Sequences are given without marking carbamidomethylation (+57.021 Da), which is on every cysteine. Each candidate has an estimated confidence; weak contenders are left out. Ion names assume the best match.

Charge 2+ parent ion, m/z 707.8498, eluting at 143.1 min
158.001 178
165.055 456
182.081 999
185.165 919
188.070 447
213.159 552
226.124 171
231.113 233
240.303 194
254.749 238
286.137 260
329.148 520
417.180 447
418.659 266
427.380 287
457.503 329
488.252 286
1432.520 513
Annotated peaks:
182.081,y1
185.165,a2
213.159,b2
329.148,y2
417.180,int. IGMD
Leading candidate: IVIGMDVAASEFY [0.90]
PTMs: none
Chemical formula: C65H99N13O20S
Precursor mass error: +0.0 ppm
Explained intensity: 47%
Bond coverage: 3 of 12
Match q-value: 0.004
Observed mass: 1413.685 Da
Cleavage: one end was not made by the enzyme
Residues whose order the peaks leave open: I1-V2, I3-E11

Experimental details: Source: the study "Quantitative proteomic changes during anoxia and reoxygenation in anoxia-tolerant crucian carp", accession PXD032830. The study asks how the proteome of the anoxia-tolerant crucian carp responds to anoxia and reoxygenation. Brain, heart and liver from fish kept in normoxia, five days of anoxia, or five days of anoxia plus one day of reoxygenation (six fish per group) were analysed by label-free proteomics. Tissue lysis, acetone precipitation, reduction and alkylation, trypsin digestion, ZipTip C18 cleanup; nano-LC on a 50 cm PepMap C18 column with a Q Exactive, data-dependent top-10 HCD, label-free quantification. Digestion: trypsin. Which instrument? Q Exactive.